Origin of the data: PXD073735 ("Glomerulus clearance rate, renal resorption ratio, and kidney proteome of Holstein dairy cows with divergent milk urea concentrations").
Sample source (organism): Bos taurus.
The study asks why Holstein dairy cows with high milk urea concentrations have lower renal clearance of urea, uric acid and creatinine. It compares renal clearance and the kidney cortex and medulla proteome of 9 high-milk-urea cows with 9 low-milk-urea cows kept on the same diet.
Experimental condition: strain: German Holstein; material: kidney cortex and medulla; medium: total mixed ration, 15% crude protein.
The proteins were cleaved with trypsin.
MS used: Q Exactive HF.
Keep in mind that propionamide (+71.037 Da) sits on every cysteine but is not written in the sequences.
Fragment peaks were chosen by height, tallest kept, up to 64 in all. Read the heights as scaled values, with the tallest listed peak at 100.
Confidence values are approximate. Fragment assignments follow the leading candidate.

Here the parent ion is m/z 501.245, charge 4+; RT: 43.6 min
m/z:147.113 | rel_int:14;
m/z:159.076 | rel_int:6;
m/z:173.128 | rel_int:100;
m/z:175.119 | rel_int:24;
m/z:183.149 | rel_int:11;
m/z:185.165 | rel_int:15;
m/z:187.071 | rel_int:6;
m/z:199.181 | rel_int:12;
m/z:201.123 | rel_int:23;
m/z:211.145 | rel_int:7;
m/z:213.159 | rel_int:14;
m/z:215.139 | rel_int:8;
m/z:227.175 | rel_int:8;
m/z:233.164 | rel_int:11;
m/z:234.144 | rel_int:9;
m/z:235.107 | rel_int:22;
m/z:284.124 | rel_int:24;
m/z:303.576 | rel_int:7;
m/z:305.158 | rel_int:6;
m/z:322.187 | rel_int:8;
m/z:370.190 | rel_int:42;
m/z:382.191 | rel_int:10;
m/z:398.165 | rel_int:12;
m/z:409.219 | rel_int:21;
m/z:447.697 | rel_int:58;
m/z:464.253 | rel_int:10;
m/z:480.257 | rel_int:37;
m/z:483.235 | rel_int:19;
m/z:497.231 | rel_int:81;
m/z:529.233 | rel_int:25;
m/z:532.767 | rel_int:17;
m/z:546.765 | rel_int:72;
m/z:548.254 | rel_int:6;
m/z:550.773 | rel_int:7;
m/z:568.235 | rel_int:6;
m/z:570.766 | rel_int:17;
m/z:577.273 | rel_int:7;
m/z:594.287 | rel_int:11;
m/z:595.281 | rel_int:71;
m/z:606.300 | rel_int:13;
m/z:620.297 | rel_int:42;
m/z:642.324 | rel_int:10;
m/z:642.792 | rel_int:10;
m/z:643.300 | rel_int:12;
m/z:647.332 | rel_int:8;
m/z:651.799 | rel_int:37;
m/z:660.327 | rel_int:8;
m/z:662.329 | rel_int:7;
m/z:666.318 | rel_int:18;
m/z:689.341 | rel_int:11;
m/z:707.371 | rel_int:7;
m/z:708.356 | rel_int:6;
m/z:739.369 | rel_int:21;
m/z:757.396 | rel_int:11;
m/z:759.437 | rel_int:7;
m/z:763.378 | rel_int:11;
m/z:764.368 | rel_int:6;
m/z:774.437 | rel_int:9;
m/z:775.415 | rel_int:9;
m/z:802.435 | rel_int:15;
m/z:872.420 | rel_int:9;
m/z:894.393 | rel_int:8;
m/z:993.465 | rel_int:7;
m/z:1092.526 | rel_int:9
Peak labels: int AS at 159.076, y1 at 175.119, int AD at 187.071, int SF at 235.107, int PAD at 284.124, y2-NH3 at 305.158, y2 at 322.187, y7 2+ at 382.191, y3 at 409.219, b7 2+ at 447.697, y4 at 480.257, b8 2+ at 497.231, b9 2+ at 546.765, y5-H2O at 577.273, y5 at 595.281, b10 2+ at 620.297, y6 at 666.318, y7 at 763.378, b7 at 894.393, b8 at 993.465, b9 at 1092.526
Matches:
- VPCRHDDVVFPADASFR (0.99)
Modified residues: only the fixed ones | Formula: C88H132N26O26S | Calculated mass: 2000.9527 Da | Matched intensity: 47% | Cleavages seen: 10 of 16 | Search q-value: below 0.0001 | Protein: Protein amnionless (AMN, F1MQD9) | Observed mass: 2000.951 Da | Order taken from the database: V1-D7